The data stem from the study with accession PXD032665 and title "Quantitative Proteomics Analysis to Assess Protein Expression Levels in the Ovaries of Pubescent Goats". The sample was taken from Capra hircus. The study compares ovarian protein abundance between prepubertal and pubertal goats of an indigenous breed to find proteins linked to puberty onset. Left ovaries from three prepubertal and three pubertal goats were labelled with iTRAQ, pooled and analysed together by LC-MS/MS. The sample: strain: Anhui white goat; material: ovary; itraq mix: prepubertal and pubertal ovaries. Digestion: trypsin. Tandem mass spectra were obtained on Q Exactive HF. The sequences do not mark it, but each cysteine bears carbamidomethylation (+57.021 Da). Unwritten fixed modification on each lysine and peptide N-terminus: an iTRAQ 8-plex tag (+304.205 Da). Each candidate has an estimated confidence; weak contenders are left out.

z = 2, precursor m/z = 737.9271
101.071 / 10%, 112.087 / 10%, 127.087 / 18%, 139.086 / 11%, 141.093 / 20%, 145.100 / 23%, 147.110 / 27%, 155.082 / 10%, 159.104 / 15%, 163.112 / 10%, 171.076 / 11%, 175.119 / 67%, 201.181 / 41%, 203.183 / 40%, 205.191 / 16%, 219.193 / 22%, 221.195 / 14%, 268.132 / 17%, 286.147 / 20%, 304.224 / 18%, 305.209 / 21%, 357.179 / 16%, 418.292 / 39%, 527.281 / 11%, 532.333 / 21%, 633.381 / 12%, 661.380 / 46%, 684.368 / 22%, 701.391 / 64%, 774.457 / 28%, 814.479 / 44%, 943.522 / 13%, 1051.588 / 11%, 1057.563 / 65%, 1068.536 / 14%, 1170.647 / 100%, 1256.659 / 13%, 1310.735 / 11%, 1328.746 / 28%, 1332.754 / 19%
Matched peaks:
y(1) +R: 175.119
y(6): 701.391
y(7) +L: 814.479
y(8) +E: 943.522
y(9) +N: 1057.563
b(1) +L: 418.292
b(2) +N: 532.333
b(3) +E: 661.380
b(4) +L: 774.457
y(2)-17: 286.147
y(6)-17: 684.368
a(3): 633.381
internal PSTLQ: 527.281
immonium Q: 101.071
immonium R-17: 112.087
Sequences that fit:
* LNELPSTLQR 99%
Chemical formula: C57[13C]7H111N18[15N]O20
Theoretical neutral mass: 1473.8458 Da
Error: -4.2 ppm
Share of listed intensity explained: 46%
Bond coverage: 5 of 9
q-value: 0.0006
From protein: Numb-like protein (NUMBL, A0A452FKE8)
Species: Capra hircus
Precursor neutral mass: 1473.840 Da